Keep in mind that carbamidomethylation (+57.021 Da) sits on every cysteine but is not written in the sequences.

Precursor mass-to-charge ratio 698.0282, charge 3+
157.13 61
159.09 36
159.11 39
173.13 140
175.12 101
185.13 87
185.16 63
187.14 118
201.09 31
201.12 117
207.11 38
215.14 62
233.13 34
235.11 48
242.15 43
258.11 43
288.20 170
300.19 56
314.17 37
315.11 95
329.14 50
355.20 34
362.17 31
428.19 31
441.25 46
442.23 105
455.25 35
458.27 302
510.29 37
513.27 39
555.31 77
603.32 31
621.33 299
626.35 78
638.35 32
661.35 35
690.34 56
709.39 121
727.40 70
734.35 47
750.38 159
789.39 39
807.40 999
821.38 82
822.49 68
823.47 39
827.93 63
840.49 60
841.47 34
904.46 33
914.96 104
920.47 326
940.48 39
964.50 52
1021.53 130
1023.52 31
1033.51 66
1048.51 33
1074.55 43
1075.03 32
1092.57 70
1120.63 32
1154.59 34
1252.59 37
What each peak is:
175.12,y(1) +R
458.27,y(4) +PSV
621.33,y(5) +Y
750.38,y(6) +E
807.40,y(7) +G
1021.53,y(9) +TL
1092.57,y(10) +A
1252.59,y(11) +C
185.13,b(2) +IA
314.17,b(3) +E
442.23,b(4) +Q
555.31,b(5) +I
626.35,b(6) +A
727.40,b(7) +T
840.49,b(8) +L
441.25,y(4)-NH3
603.32,y(5)-H2O
789.39,y(7)-H2O
1074.55,y(10)-H2O
709.39,b(7)-H2O
1154.59,b(11)-H2O
157.13,a(2)
187.14,internal-TL-CO
201.09,internal-AE
215.14,internal-TL
242.15,internal-QI
258.11,internal-EQ
329.14,internal-AEQ
Candidates, best first:
- IAEQIATLCATLGEYPSVR | 99%
Elemental formula: C91H150N24O30S
Calculated monoisotopic mass: 2091.0670 Da
Matched intensity: 60%
Backbone bonds with an ion: 14 of 18
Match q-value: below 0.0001
Measured neutral mass: 2091.063 Da

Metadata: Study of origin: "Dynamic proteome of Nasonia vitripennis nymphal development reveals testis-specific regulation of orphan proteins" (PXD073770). Taxonomy: Nasonia vitripennis. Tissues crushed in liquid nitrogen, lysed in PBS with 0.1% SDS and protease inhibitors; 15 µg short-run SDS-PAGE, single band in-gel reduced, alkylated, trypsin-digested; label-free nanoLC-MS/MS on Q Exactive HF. Cleavage enzyme: trypsin. MS instrument: Q Exactive HF.